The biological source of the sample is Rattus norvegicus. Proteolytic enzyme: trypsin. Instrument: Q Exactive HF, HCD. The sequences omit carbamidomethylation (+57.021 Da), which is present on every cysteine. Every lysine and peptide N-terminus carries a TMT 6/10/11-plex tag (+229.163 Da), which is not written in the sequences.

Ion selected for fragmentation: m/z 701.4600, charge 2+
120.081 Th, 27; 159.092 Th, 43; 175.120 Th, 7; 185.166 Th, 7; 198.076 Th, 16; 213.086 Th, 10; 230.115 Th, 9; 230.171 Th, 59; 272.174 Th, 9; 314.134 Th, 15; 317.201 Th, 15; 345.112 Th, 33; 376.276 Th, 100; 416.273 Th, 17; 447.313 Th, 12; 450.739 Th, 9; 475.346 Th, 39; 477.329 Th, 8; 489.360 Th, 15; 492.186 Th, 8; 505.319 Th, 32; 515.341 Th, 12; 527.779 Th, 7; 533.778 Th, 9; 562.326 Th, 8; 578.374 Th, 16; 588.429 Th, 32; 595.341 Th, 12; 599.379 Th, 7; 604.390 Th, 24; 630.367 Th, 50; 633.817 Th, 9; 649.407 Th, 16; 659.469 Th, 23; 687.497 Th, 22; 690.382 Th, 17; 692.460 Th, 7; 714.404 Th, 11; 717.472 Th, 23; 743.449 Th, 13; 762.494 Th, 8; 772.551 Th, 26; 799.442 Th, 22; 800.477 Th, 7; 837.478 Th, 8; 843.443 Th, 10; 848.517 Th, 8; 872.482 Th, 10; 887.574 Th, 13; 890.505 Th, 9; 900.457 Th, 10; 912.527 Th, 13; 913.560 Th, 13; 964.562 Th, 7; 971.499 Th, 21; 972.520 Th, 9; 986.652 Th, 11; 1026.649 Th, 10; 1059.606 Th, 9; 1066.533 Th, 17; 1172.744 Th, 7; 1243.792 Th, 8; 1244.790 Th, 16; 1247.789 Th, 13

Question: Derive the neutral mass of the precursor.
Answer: In daltons, 1400.905, from (m/z − 1.00728) × 2.

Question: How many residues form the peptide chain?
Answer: Peptide length = 9 residues.

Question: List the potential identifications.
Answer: SVVDIGLIK (prob. 99%)

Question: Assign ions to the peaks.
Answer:
230.171  intact tag
317.201  b1
376.276  y1
416.273  b2
489.360  y2
515.341  b3
630.367  b4
659.469  y4
692.460  precursor-H2O 2+
743.449  b5
772.551  y5
800.477  b6
887.574  y6
913.560  b7
986.652  y7
1026.649  b8

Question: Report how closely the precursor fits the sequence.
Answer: +3.3 ppm, based on a calculated m/z of 701.4577.

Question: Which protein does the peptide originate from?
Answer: Haptoglobin (Hp, P06866), residues 184 to 192.

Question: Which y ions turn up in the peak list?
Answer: y1, y2, y4, y5, y6 and y7.

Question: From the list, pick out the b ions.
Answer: b1, b2, b3, b4, b5, b6, b7 and b8.